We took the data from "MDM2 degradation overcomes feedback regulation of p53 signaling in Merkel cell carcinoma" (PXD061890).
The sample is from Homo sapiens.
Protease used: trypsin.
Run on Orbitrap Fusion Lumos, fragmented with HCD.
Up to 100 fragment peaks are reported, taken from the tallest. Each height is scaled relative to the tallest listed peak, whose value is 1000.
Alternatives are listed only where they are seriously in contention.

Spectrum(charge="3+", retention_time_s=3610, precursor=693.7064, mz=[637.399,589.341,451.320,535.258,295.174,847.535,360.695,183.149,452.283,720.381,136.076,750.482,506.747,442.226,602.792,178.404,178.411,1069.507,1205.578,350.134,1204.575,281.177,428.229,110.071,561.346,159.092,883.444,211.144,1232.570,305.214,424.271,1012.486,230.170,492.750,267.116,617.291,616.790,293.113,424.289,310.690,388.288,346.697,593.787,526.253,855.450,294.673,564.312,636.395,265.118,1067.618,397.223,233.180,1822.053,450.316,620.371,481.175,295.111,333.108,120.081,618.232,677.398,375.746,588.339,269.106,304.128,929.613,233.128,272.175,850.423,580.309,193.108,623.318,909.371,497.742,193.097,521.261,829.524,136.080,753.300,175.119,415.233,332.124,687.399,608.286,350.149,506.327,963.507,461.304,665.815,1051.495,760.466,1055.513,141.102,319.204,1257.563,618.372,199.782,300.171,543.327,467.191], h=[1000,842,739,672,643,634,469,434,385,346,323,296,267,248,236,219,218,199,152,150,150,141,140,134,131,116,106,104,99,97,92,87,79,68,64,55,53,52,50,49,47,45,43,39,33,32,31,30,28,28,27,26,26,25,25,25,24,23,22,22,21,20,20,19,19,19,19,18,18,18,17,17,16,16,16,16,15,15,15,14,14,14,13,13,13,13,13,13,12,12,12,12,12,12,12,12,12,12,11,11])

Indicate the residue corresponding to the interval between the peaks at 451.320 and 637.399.
For a gap of 186.079, the match is tryptophan (W), with residue mass 186.079.

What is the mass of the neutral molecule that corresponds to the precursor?
2078.097 Da; that is (m/z − 1.00728) times 3.

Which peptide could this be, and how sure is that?
[TMTpro]-FHMYEGYPLWK[TMTpro] [near certain, 99%]

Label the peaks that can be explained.
451.320 is y1, 637.399 is y2, 319.204 is y2 2+, 750.482 is y3, 375.746 is y3 2+, 847.535 is y4, 424.271 is y4 2+, 1067.618 is y6, 452.283 is b1, 589.341 is b2, 295.174 is b2 2+, 720.381 is b3, 360.695 is b3 2+, 883.444 is b4, 442.226 is b4 2+, 1012.486 is b5, 506.747 is b5 2+, 1069.507 is b6, 535.258 is b6 2+, 1232.570 is b7, 616.790 is b7 2+, 620.371 is y2-NH3, 310.690 is y2-NH3 2+, 829.524 is y4-H2O, 497.742 is b5-H2O 2+, 1051.495 is b6-H2O, 526.253 is b6-H2O 2+, 424.289 is a1, 561.346 is a2, 855.450 is a4, 1204.575 is a7, 183.149 is PL-CO internal, 211.144 is PL internal, 265.118 is YE-CO internal, 267.116 is MY-CO internal, 269.106 is HM internal, 272.175 is LW-CO internal, 293.113 is YE internal, 295.111 is MY internal, 300.171 is LW internal, 332.124 is YEG-H2O internal, 350.134 is YEG internal, 397.223 is PLW internal, 481.175 is MYEG internal, 110.071 is Imm-H, 120.081 is Imm-F, 136.076 is Imm-Y, 159.092 is Imm-W, 305.214 is tag ion, 617.291 is b7 2+ isotope, 1205.578 is a7 isotope

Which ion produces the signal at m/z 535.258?
The signal at m/z 535.258 corresponds to b6 2+, namely the first 6 residues (FHMYEG), charge 2+.

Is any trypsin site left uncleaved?
No missed sites.

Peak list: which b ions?
b1, b2, b3, b4, b5, b6 and b7.

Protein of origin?
Purine nucleoside phosphorylase (PNP, P00491), residues 85 to 95.